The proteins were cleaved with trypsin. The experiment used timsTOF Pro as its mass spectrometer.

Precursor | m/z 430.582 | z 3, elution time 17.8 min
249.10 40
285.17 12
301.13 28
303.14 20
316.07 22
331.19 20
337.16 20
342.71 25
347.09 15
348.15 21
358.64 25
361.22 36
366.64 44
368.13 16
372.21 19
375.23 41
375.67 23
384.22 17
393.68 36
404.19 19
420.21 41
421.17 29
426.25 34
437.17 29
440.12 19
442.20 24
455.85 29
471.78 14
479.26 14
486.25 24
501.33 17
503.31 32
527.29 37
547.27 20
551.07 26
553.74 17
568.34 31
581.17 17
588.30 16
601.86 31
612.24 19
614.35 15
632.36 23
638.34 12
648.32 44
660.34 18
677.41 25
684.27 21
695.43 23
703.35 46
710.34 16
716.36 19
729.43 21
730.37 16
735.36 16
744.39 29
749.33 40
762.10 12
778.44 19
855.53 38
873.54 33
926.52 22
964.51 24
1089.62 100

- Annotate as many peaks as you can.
  y3 +DLK: 375.23
y4 +K: 503.31
y5 +E: 632.36
y7 +LK: 873.54
y9 +ES: 1089.62
y10²⁺ +L: 601.86
y5-H2O: 614.35
y6-NH3²⁺: 372.21
y7-H2O: 855.53
y8-H2O²⁺: 471.78

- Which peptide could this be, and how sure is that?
  SLESLKEKDLK
Certainty: 0.98